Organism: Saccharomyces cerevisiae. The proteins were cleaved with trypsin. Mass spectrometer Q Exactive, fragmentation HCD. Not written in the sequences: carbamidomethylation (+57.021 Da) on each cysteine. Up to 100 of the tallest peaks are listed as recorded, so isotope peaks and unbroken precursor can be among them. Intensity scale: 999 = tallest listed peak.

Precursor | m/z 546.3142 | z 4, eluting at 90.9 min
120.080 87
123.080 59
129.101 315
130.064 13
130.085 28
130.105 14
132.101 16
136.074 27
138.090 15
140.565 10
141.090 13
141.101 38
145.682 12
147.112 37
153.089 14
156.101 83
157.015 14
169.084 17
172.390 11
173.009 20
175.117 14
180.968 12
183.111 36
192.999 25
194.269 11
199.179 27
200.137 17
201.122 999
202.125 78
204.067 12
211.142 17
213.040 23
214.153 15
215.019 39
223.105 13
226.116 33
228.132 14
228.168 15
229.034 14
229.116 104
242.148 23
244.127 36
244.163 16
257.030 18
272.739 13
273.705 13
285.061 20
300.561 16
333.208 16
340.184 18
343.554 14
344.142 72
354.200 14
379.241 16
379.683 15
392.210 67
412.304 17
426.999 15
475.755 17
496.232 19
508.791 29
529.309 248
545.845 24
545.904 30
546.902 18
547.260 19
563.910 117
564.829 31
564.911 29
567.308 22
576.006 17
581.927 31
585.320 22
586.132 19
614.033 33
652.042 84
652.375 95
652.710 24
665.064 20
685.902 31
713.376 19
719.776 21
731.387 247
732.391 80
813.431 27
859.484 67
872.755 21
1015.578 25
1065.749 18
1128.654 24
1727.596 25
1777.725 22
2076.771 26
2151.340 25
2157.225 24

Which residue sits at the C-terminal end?
That is lysine (K).

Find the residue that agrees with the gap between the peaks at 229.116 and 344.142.
The gap is 115.026, which matches aspartate (D), residue mass 115.027.

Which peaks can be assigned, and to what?
147.112 = y1, 392.210 = y4, 731.387 = y7, 859.484 = y8, 1015.578 = y10, 1128.654 = y11, 564.829 = y11^2, 576.006 = y16^3, 652.042 = y18^3, 229.116 = b2, 344.142 = b3, 813.431 = b7, 129.101 = y1-H2O, 130.085 = y1-NH3, 200.137 = y2-H2O, 713.376 = y7-H2O, 201.122 = a2, 211.142 = internal PL, 214.153 = internal IQ-CO, 228.168 = internal VK, 242.148 = internal IQ, 244.127 = internal DK, 340.184 = internal PLE, 130.105 = y1-H2O+i, 202.125 = a2+i, 652.375 = y18^3+i, 652.710 = y18^3+2i, 732.391 = y7+i

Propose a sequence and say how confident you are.
- DIDIDKLIQLGVKPLESSAK [99%]

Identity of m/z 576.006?
m/z 576.006: y16^3, the last 16 residues (DKLIQLGVKPLESSAK), charge 3+.